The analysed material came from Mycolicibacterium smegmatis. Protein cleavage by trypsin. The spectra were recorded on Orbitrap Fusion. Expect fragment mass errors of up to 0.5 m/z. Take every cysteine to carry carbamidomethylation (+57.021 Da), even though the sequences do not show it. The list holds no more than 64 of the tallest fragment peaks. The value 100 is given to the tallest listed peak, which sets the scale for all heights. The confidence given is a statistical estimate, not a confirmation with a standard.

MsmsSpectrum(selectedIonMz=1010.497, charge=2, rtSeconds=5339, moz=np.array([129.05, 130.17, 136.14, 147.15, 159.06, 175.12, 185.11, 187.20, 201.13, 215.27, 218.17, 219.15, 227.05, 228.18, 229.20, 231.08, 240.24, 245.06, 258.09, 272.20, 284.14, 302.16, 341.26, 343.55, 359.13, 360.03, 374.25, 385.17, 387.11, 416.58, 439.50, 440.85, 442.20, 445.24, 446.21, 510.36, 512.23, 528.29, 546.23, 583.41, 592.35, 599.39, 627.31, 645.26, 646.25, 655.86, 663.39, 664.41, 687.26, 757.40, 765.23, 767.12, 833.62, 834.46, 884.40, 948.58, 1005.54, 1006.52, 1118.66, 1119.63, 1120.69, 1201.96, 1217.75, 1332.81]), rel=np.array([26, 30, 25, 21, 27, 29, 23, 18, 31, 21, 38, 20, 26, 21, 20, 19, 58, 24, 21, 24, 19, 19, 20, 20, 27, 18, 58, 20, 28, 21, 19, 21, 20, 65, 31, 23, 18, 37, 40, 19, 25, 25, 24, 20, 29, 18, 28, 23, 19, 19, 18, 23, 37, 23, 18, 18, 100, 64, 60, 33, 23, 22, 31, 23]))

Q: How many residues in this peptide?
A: Residue count: 21.

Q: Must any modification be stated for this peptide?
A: No reportable modification.

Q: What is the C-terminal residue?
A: Lysine, i.e. K.

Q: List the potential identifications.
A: GTVEGDEDVIGDGIAFAGVAK
Chance of being right: 0.99

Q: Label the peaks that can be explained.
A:
129.05,y1-H2O
147.15,y1
159.06,b2
201.13,y2-NH3
218.17,y2
258.09,b3
359.13,a4
374.25,y4
387.11,b4
445.24,y5
592.35,y6
663.39,y7
833.62,y9
834.46,y9 M+1
884.40,b9-H2O
948.58,y10
1005.54,y11
1006.52,y11 M+1
1118.66,y12
1119.63,y12 M+1
1217.75,y13
1332.81,y14

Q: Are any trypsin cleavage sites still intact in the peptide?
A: Count: 0.

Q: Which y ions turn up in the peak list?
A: y1, y2, y4, y5, y6, y7, y9, y10, y11, y12, y13 and y14.

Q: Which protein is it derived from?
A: SUF system FeS assembly protein (MSMEI_3047, I7G8I2), residues 102 to 122.